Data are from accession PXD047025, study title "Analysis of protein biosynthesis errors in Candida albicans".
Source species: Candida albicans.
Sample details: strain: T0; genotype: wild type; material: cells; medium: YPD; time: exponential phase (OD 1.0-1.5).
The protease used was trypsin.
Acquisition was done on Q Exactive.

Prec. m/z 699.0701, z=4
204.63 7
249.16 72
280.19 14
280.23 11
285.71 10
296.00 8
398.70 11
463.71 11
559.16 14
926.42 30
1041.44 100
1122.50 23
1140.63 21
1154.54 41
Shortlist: {"YIFGGHVAEYMEELLDDDEEKYK": "possible"}
Neutral mass: 2792.251 Da
Peak labels:
* 1041.44 = y8
* 249.16 = a2
* 1154.54 = y9
* 926.42 = y7
* 463.71 = y7^2